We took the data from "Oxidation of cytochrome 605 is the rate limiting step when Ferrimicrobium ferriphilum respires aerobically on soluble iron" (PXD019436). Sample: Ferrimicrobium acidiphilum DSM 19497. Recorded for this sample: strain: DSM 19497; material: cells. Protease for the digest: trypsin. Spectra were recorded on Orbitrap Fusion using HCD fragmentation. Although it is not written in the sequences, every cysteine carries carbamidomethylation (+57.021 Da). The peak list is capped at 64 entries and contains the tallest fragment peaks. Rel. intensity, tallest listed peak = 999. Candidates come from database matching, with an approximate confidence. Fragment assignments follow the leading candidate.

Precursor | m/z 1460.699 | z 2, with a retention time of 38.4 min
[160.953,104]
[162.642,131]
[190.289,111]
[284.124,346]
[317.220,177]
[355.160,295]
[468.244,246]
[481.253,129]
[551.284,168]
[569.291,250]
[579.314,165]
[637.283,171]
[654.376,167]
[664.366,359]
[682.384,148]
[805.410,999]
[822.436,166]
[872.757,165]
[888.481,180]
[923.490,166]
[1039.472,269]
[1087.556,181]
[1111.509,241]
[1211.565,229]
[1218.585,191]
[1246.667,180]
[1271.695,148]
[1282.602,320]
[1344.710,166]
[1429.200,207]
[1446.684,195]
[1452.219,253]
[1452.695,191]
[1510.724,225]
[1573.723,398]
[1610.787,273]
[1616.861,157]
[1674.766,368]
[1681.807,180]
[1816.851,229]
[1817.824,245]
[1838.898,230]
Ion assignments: 317.220: y3 +GLK, 579.314: y5 +FD, 805.410: y7 +PE, 1039.472: y9 +SM[Oxidation], 1211.565: y11 +TA, 1282.602: y12 +A, 1573.723: y15 +GAY, 1674.766: y16 +T, 1816.851: y18 +AA, 355.160: b4, 468.244: b5 +I, 569.291: b6 +T, 682.384: b7 +I, 1452.695: y14-CH4SO, 1681.807: y17-CH4SO, 1111.509: y22-NH3^2, 1218.585: y24-NH3^2, 551.284: b6-H2O, 664.366: b7-H2O, 822.436: b9-H2O, 923.490: b10-H2O, 284.124: int. PAD
Suggested sequence: APADITIGTTYAATGAYATASM[Oxidation]PEFDGLK
Confidence: probable, 90%
Formula: C129H198N30O45S
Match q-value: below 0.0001
From protein: Leucine-specific-binding protein (livK, A0A0D8FQH3)
Protein positions: 39-67